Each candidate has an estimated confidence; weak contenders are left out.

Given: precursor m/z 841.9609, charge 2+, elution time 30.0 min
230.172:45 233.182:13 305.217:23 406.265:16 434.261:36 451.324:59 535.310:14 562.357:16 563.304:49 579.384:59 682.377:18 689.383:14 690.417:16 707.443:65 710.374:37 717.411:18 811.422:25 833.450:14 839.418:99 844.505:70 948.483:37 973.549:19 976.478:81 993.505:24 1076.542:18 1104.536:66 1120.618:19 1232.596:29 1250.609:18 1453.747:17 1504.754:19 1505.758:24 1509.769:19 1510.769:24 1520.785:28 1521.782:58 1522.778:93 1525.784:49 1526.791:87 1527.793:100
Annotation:
451.324	y1 +K(tmtpro)
579.384	y2 +Q
707.443	y3 +Q
844.505	y4 +H
973.549	y5 +E
1120.618	y6 +F
434.261	b1 +(tmtpro)-E
563.304	b2 +E
710.374	b3 +F
839.418	b4 +E
976.478	b5 +H
1104.536	b6 +Q
1232.596	b7 +Q
562.357	y2-NH3
690.417	y3-NH3
406.265	a1
535.310	a2
682.377	a3
811.422	a4
948.483	a5
1076.542	a6
833.450	precursor-NH3++
305.217	cleaved tag
Suggested sequence: (tmtpro)-EEFEHQQK(tmtpro) [confident, 99%]
Modifications: a TMTpro tag on the N-terminus and a TMTpro tag on K8 | Molecular formula: C62[13C]14H117N15[15N]4O23 | Backbone bonds with an ion: 7 of 7 | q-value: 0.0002 | From protein: Heat shock cognate 71 kDa protein (Hspa8, P63017) | Taxon: Mus musculus | Stretches of unproven order: none

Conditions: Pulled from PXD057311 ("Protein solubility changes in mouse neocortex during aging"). Source species: Mus musculus. Neocortex tissue fractions run on short gels, in-gel trypsin digestion, TMT 18-plex labelling, pooling, basic pH reverse phase fractionation, nano C18 LC-MS/MS (90 min gradient) in data-dependent HCD mode on an Orbitrap. Recorded for this sample: run type: fraction series; material: neocortex; fraction: basic pH fraction 42. Digested with trypsin. Instrument: Orbitrap Exploris 480 (fragmentation by HCD).